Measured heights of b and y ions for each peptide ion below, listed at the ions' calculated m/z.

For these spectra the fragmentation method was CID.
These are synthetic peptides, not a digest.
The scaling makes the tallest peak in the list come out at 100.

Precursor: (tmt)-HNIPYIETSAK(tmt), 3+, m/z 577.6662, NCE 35
    297.682 2 b3²⁺
    318.200 3 y4²⁺
    346.208 5 b4²⁺
    367.229 1 b1
    376.276 79 y1
    382.721 5 y5²⁺
    447.313 100 y2
    481.272 2 b2
    534.345 60 y3
    594.356 69 b3
    599.327 52 b8²⁺
    625.863 32 y9²⁺
    635.393 43 y4
    642.843 37 b9²⁺
    678.361 14 b10²⁺
    682.885 2 y10²⁺
    691.409 2 b4
    764.435 23 y5
    854.472 11 b5
    877.519 3 y6
    967.556 11 b6
    1096.599 3 b7

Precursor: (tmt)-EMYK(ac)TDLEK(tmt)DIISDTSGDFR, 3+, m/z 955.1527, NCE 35
    322.187 26 y2
    359.213 5 b1
    462.739 1 b5²⁺
    490.253 5 b2
    581.268 1 y5
    613.288 1 y11²⁺
    653.317 4 b3
    682.315 26 y6
    791.917 12 y12²⁺
    797.342 4 y7
    819.944 7 b9²⁺
    823.422 6 b4
    856.439 4 y13²⁺
    877.458 62 b10²⁺
    884.374 8 y8
    912.981 30 y14²⁺
    924.470 8 b5
    934.000 41 b11²⁺
    970.494 2 y15²⁺
    990.542 21 b12²⁺
    997.458 6 y9
    1021.018 4 y16²⁺
    1034.058 5 b13²⁺
    1039.497 30 b6
    1091.571 53 b14²⁺
    1106.071 3 y17²⁺
    1110.543 15 y10
    1142.095 3 b15²⁺
    1152.581 4 b7
    1185.611 2 b16²⁺
    1187.602 5 y18²⁺
    1214.122 2 b17²⁺
    1225.570 5 y11
    1253.123 9 y19²⁺
    1271.635 100 b18²⁺
    1281.623 7 b8
    1345.170 5 b19²⁺
    1582.827 1 y12
    1753.908 3 b10

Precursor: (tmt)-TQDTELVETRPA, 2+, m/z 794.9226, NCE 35
    331.218 2 b1
    336.687 1 y6²⁺
    343.209 3 y3
    393.229 3 y7²⁺
    444.257 57 y4
    457.751 3 y8²⁺
    459.276 7 b2
    508.275 6 y9²⁺
    565.788 8 y10²⁺
    573.299 14 y5
    574.303 44 b3
    629.817 6 y11²⁺
    672.367 12 y6
    675.351 15 b4
    701.872 100 b10²⁺
    750.399 85 b11²⁺
    785.452 51 y7
    804.394 26 b5
    914.494 7 y8
    917.478 32 b6
    1015.542 31 y9
    1016.546 56 b7
    1130.569 4 y10
    1145.589 64 b8
    1246.636 12 b9

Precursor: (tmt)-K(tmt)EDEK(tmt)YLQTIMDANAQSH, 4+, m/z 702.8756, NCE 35
    243.109 8 y2
    294.218 1 b1²⁺
    358.739 2 b2²⁺
    371.167 2 y3
    371.659 2 y7²⁺
    416.252 30 b3²⁺
    442.204 4 y4
    480.774 4 b4²⁺
    494.292 7 b6³⁺
    531.987 19 b7³⁺
    544.245 1 y10²⁺
    556.247 5 y5
    574.673 53 b8³⁺
    587.428 3 b1
    608.275 63 y11²⁺
    616.987 1 y14³⁺
    627.284 16 y6
    646.050 71 b10³⁺
    659.403 7 b5²⁺
    660.002 8 y15³⁺
    664.817 5 y12²⁺
    689.730 31 b11³⁺
    716.471 2 b2
    728.073 100 b12³⁺
    740.934 4 b6²⁺
    742.311 16 y7
    746.348 3 y13²⁺
    751.752 46 b13³⁺
    789.766 69 b14³⁺
    797.476 16 b7²⁺
    813.445 98 b15³⁺
    831.498 3 b3
    856.131 60 b16³⁺
    861.506 22 b8²⁺
    873.352 32 y8
    885.142 39 b17³⁺
    912.030 19 b9²⁺
    924.977 6 y14²⁺
    960.540 3 b4
    968.572 9 b10²⁺
    986.436 5 y9
    989.499 8 y15²⁺
    1034.092 10 b11²⁺
    1047.012 1 y16²⁺
    1087.484 6 y10
    1091.605 12 b12²⁺
    1127.124 12 b13²⁺
    1184.145 11 b14²⁺
    1219.664 16 b15²⁺

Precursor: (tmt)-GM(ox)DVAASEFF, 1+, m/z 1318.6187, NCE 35
    434.227 2 b2
    549.254 32 b3
    648.322 23 b4
    719.360 30 b5
    790.397 38 b6
    877.429 20 b7
    1006.471 78 b8
    1153.540 100 b9

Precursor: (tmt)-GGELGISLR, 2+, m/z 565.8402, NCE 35
    175.119 25 y1
    244.663 1 y4²⁺
    287.192 6 b1
    288.203 7 y2
    344.213 8 b2
    375.235 9 y3
    473.256 89 b3
    488.319 6 y4
    545.341 35 y5
    586.340 35 b4
    643.361 100 b5
    658.425 90 y6
    756.445 88 b6
    787.467 6 y7
    843.477 77 b7
    844.489 40 y8
    956.561 35 b8

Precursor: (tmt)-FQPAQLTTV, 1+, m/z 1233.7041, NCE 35
    377.239 8 b1
    505.297 64 b2
    602.350 3 b3
    673.387 25 b4
    729.414 18 y7
    801.446 95 b5
    857.473 7 y8
    914.530 100 b6
    1015.577 90 b7
    1116.625 63 b8

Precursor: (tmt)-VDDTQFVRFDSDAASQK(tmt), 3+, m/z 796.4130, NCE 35
    329.239 4 b1
    376.276 9 y1
    444.266 16 b2
    468.253 2 y7²⁺
    504.334 5 y2
    559.292 42 b3
    591.366 11 y3
    595.822 9 b8²⁺
    660.340 2 b4
    662.403 8 y4
    669.356 2 b9²⁺
    677.352 5 y10²⁺
    726.886 93 y11²⁺
    733.441 64 y5
    770.386 5 b11²⁺
    788.399 4 b5
    800.420 1 y12²⁺
    827.899 100 b12²⁺
    848.468 4 y6
    863.418 4 b13²⁺
    864.449 4 y13²⁺
    898.936 8 b14²⁺
    914.973 80 y14²⁺
    935.500 48 y7
    942.452 4 b15²⁺
    972.487 27 y15²⁺
    1006.482 5 b16²⁺
    1030.000 16 y16²⁺
    1034.536 7 b7
    1050.526 5 y8
    1197.595 5 y9
    1452.732 2 b10
    1654.791 2 b12

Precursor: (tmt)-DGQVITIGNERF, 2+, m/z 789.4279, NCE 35
    322.187 23 y2
    345.197 52 b1
    402.219 14 b2
    451.230 6 y3
    475.259 5 y8²⁺
    524.793 2 y9²⁺
    530.277 79 b3
    565.273 5 y4
    588.822 1 y10²⁺
    622.294 49 y5
    629.346 96 b4
    706.888 71 b11²⁺
    735.378 25 y6
    742.430 100 b5
    836.426 70 y7
    843.477 63 b6
    949.510 70 y8
    956.561 39 b7
    1013.583 18 b8
    1048.579 42 y9
    1127.626 13 b9
    1176.637 9 y10
    1233.659 90 y11
    1256.668 29 b10

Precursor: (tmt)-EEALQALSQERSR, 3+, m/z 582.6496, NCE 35
    175.119 6 y1
    209.630 28 y3²⁺
    262.151 11 y2
    338.180 4 y5²⁺
    359.213 10 b1
    381.696 9 y6²⁺
    418.252 7 y3
    438.238 13 y7²⁺
    473.757 10 y8²⁺
    488.255 25 b2
    537.786 8 y9²⁺
    547.295 3 y4
    559.292 100 b3
    594.328 5 y10²⁺
    629.847 49 y11²⁺
    672.377 62 b4
    675.353 8 y5
    694.368 40 y12²⁺
    742.899 39 b11²⁺
    762.385 19 y6
    786.415 46 b12²⁺
    800.435 41 b5
    871.472 59 b6
    875.469 5 y7
    946.506 4 y8
    984.556 8 b7
    1071.588 2 b8
    1328.690 13 b10

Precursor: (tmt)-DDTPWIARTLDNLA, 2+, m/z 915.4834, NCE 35
    345.197 7 b1
    460.224 30 b2
    561.272 6 b3
    592.817 2 b8²⁺
    643.341 2 b9²⁺
    685.875 4 y12²⁺
    699.883 4 b10²⁺
    757.396 100 b11²⁺
    802.442 4 y7
    814.418 18 b12²⁺
    844.404 7 b5
    870.960 16 b13²⁺
    873.479 6 y8
    957.488 5 b6
    986.563 2 y9
    1028.525 3 b7
    1172.642 2 y10
    1269.695 14 y11
    1370.743 23 y12
    1485.770 4 y13